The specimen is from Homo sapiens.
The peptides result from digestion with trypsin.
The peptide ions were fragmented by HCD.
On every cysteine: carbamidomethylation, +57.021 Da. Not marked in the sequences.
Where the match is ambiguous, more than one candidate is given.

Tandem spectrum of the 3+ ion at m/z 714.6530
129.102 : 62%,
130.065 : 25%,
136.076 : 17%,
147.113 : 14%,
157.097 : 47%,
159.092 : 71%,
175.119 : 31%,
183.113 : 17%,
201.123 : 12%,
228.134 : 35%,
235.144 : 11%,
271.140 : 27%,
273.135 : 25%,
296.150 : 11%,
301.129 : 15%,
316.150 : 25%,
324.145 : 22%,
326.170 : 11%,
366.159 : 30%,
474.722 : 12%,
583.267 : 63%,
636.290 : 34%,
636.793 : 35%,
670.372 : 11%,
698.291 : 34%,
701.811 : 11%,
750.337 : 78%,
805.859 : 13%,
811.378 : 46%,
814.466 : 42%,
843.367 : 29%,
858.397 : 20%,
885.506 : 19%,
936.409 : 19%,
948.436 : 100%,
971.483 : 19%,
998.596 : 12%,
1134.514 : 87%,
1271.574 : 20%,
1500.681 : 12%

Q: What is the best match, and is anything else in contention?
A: [+43.0058]-LNWGEPMHWHLDMYNR
Probability: 99%

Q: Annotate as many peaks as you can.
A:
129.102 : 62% [a1],
130.065 : 25% [unknown],
136.076 : 17% [imm. Y],
147.113 : 14% [unknown],
157.097 : 47% [b1],
159.092 : 71% [imm. W],
175.119 : 31% [y1],
183.113 : 17% [unknown],
201.123 : 12% [unknown],
228.134 : 35% [unknown],
235.144 : 11% [unknown],
271.140 : 27% [b2],
273.135 : 25% [internal NW-CO],
296.150 : 11% [internal HW-CO],
301.129 : 15% [internal NW],
316.150 : 25% [unknown],
324.145 : 22% [internal HW],
326.170 : 11% [unknown],
366.159 : 30% [internal PMH],
474.722 : 12% [y7 2+],
583.267 : 63% [y4],
636.290 : 34% [y9 2+],
636.793 : 35% [y9 2+ 13C],
670.372 : 11% [unknown],
698.291 : 34% [y5],
701.811 : 11% [y10 2+],
750.337 : 78% [y11 2+],
805.859 : 13% [y12-H2O 2+],
811.378 : 46% [y6],
814.466 : 42% [unknown],
843.367 : 29% [y13 2+],
858.397 : 20% [unknown],
885.506 : 19% [unknown],
936.409 : 19% [y14 2+],
948.436 : 100% [y7],
971.483 : 19% [unknown],
998.596 : 12% [unknown],
1134.514 : 87% [y8],
1271.574 : 20% [y9],
1500.681 : 12% [unknown]

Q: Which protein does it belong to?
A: NADH dehydrogenase [ubiquinone] 1 beta subcomplex subunit 8, mitochondrial (NDUFB8, O95169), residues 99 to 114.

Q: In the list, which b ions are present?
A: b1 and b2.